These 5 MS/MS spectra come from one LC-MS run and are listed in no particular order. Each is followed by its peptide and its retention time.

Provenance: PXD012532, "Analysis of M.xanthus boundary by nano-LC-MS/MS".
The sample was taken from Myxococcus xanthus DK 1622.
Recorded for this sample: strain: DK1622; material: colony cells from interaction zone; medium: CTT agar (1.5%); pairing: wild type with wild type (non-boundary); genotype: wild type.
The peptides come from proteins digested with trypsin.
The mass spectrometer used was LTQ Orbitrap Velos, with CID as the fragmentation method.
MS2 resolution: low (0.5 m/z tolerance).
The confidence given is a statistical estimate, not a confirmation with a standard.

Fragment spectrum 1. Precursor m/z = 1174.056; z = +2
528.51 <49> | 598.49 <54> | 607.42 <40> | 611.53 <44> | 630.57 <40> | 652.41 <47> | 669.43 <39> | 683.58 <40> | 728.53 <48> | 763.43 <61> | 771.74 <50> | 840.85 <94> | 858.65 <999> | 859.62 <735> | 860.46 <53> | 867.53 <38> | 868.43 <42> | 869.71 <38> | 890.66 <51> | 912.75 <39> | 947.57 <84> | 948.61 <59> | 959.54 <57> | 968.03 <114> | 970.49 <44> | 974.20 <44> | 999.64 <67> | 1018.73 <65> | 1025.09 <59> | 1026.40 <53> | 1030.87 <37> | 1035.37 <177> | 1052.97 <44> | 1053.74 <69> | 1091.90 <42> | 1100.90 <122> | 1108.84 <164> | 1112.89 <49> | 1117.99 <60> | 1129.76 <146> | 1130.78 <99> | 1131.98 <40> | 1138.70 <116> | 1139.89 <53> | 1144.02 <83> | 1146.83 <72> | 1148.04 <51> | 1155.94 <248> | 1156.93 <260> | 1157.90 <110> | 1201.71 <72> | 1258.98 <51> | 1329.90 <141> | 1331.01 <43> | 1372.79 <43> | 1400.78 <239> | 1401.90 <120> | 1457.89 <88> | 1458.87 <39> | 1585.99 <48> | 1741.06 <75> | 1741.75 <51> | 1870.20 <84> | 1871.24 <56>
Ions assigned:
| m/z | ion |
|---|---|
| 598.49 | a6 |
| 607.42 | y5 |
| 763.43 | b7 |
| 890.66 | y7 |
| 947.57 | y8 |
| 948.61 | y8 13C |
| 959.54 | b9 |
| 1018.73 | y9 |
| 1035.37 | b20^2 |
| 1108.84 | b21^2 or y21-18^2 |
| 1117.99 | y21^2 |
| 1129.76 | y11-17 |
| 1130.78 | y11-17 13C |
| 1146.83 | y11 |
| 1201.71 | b11 |
| 1258.98 | b12 |
| 1329.90 | b13 |
| 1331.01 | b13 13C |
| 1372.79 | a14 |
| 1400.78 | b14 |
| 1401.90 | b14 13C |
| 1457.89 | b15 |
| 1458.87 | b15 13C |
| 1741.06 | b17 |
| 1870.20 | b18 |
| 1871.24 | b18 13C |
Best match: IEGNPDHPVNQGAAGPWEQAFL (confidence 0.99)
RT (min): 88.7

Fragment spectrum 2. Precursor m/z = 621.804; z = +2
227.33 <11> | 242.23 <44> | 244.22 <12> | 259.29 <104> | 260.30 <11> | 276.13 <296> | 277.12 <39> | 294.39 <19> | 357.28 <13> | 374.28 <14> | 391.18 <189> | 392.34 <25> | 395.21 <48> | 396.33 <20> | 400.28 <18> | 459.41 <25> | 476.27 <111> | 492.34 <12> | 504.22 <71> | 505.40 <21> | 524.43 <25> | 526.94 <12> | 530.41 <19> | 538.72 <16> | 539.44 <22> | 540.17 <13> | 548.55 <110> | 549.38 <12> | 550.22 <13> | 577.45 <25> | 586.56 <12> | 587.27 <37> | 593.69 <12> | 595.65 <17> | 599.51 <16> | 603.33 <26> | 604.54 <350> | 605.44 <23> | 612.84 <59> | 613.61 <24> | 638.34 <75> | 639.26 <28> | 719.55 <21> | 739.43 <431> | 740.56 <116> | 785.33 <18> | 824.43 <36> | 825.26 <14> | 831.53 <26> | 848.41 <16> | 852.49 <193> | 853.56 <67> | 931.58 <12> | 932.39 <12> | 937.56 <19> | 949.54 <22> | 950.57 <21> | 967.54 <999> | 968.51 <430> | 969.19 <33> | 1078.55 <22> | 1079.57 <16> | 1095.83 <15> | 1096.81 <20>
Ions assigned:
| m/z | ion |
|---|---|
| 259.29 | b2-17 |
| 276.13 | b2 |
| 391.18 | b3 |
| 392.34 | b3 13C |
| 395.21 | y3 |
| 476.27 | a4 |
| 504.22 | b4 |
| 505.40 | b4 13C |
| 524.43 | y4 |
| 548.55 | y9^2 |
| 587.27 | b5-18 |
| 612.84 | prec-18^2 |
| 638.34 | y5 |
| 639.26 | y5 13C |
| 739.43 | y6 |
| 740.56 | y6 13C |
| 848.41 | b7 |
| 852.49 | y7 |
| 853.56 | y7 13C |
| 967.54 | y8 |
| 968.51 | y8 13C |
Best match: FQDITNETFK (confidence 0.99)
RT (min): 59.9

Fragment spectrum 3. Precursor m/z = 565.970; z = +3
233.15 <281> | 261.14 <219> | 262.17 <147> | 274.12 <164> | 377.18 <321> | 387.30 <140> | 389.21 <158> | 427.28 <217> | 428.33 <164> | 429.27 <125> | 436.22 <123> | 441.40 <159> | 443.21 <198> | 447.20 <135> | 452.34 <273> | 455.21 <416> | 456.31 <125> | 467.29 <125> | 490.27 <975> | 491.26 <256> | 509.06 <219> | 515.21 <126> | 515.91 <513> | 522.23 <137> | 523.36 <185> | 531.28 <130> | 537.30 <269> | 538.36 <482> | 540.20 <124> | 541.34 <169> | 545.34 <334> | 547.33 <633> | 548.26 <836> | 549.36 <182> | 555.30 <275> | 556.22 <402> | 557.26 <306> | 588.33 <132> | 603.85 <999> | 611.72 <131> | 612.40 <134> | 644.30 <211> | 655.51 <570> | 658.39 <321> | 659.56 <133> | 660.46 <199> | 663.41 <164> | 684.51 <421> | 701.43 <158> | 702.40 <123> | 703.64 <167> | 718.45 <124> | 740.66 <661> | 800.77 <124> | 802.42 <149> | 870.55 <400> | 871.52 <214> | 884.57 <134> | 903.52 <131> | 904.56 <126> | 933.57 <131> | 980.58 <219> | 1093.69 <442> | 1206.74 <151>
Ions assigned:
| m/z | ion |
|---|---|
| 377.18 | y3 |
| 387.30 | y7^2 |
| 490.27 | y4 |
| 491.26 | y4 13C |
| 523.36 | b6-18 |
| 538.36 | b12-18^2 |
| 541.34 | b6 |
| 547.33 | b12^2 |
| 603.85 | b13^2 |
| 660.46 | b14^2 |
| 980.58 | b11 |
| 1093.69 | b12 |
| 1206.74 | b13 |
Best match: GPSLGEGPVEGLLIDSR (confidence 0.99)
RT (min): 85.3

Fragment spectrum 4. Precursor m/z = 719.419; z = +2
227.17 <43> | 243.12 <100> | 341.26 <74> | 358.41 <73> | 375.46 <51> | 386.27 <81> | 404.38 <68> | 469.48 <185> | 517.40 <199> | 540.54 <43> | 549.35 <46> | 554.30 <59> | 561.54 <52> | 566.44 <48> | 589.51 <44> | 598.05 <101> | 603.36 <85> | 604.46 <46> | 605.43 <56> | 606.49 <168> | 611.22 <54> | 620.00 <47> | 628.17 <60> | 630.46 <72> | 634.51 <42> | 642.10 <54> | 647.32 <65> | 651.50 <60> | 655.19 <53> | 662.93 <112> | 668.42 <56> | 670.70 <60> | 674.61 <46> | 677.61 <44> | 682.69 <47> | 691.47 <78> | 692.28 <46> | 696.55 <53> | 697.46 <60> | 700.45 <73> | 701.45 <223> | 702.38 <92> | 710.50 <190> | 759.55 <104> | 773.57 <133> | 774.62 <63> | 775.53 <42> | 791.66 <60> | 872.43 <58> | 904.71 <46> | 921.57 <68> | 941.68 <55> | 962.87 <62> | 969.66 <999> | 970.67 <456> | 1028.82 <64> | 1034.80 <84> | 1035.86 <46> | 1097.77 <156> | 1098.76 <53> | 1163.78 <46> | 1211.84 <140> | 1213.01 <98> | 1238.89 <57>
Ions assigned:
| m/z | ion |
|---|---|
| 227.17 | b2 |
| 341.26 | b3 |
| 386.27 | y3-18 |
| 404.38 | y3 |
| 469.48 | b4 |
| 517.40 | y4 |
| 566.44 | b5 |
| 606.49 | y10^2 |
| 630.46 | y5 |
| 651.50 | a6 |
| 662.93 | y11^2 |
| 710.50 | prec-18^2 |
| 759.55 | y6 |
| 791.66 | b7-17 |
| 904.71 | b8-17 |
| 921.57 | b8 |
| 969.66 | y8 |
| 970.67 | y8 13C |
| 1034.80 | b9 |
| 1035.86 | b9 13C |
| 1097.77 | y9 |
| 1098.76 | y9 13C |
| 1163.78 | b10 |
| 1211.84 | y10 |
| 1213.01 | y10 13C |
Best match: ILNQPLEILEQK (confidence 0.99)
RT (min): 81.7

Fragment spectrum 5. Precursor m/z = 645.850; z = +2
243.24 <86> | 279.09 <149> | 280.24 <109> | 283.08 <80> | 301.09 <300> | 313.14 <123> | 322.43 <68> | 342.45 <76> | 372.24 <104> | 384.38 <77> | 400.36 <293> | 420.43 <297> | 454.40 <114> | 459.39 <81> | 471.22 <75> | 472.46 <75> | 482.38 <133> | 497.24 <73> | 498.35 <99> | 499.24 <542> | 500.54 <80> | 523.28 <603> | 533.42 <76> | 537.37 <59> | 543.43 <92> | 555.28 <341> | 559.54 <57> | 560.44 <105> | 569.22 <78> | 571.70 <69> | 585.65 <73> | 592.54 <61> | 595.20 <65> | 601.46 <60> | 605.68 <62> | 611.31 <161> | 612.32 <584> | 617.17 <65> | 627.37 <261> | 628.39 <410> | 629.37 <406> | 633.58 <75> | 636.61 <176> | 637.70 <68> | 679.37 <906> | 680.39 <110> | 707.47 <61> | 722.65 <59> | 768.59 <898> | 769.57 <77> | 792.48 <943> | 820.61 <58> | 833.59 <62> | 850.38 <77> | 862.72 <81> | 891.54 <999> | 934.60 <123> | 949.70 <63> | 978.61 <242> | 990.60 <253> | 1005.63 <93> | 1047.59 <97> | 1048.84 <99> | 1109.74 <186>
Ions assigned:
| m/z | ion |
|---|---|
| 283.08 | b3-18 |
| 301.09 | b3 |
| 313.14 | y2 |
| 372.24 | a4 |
| 400.36 | b4 |
| 471.22 | a5 |
| 499.24 | b5 |
| 523.28 | y4 |
| 555.28 | b10^2 |
| 612.32 | b6 |
| 679.37 | y5 |
| 680.39 | y5 13C |
| 768.59 | b7 |
| 769.57 | b7 13C |
| 792.48 | y6 |
| 891.54 | y7 |
| 978.61 | b9 |
| 990.60 | y8 |
| 1109.74 | b10 |
Best match: DGQVVIRPIMY (confidence 0.99)
RT (min): 76.4